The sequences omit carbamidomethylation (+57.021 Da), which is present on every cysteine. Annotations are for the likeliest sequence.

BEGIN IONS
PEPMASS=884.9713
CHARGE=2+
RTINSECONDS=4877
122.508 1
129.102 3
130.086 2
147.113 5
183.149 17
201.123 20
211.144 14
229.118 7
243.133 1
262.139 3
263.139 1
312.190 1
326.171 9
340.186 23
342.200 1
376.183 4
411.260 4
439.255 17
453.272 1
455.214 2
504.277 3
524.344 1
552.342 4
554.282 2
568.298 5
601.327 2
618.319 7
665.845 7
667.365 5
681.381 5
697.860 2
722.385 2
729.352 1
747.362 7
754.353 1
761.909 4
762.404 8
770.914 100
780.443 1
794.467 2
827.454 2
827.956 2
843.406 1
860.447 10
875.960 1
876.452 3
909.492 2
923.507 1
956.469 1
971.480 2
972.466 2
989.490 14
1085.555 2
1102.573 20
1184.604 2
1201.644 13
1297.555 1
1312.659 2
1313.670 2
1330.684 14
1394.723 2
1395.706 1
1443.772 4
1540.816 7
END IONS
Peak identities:
147.11 → y1
262.14 → y2
376.18 → y3
504.28 → y4
618.32 → y5
747.36 → y6
860.45 → y7
989.49 → y8
1102.57 → y9
1201.64 → y10
601.33 → y10++
1330.68 → y11
665.85 → y11++
1443.77 → y12
722.39 → y12++
1540.82 → y13
770.91 → y13++
827.45 → y14++
229.12 → b2
326.17 → b3
439.26 → b4
568.30 → b5
667.37 → b6
780.44 → b7
909.49 → b8
129.10 → y1-H2O
130.09 → y1-NH3
729.35 → y6-H2O
971.48 → y8-H2O
972.47 → y8-NH3
1085.56 → y9-NH3
761.91 → y13-H2O++
762.40 → y13-NH3++
201.12 → a2
411.26 → a4
875.96 → prec-H2O++
876.45 → prec-NH3++
183.15 → internal IP-CO
211.14 → internal IP
243.13 → internal IE
340.19 → internal PIE
342.20 → internal IEV
453.27 → internal IPIE
552.34 → internal PIEVL
681.38 → internal PIEVLE
827.96 → y14++ 13C
Peptide candidates: {"DIPIEVLELENKNDK": "very high, 99%"}
Chemical formula: C77H129N19O28
Theoretical neutral mass: 1767.9254 Da
Precursor mass error: +1.5 ppm
Source protein: Eukaryotic translation initiation factor 3 subunit B (AXG93_2646s1190, A0A176W7B0)
Measured neutral mass: 1767.928 Da
Order not fixed by the main ion series: none

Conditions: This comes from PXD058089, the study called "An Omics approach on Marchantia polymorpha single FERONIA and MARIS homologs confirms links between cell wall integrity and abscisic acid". Source organism: Marchantia polymorpha. enzyme=trypsin. These are HCD spectra acquired on Q Exactive Plus.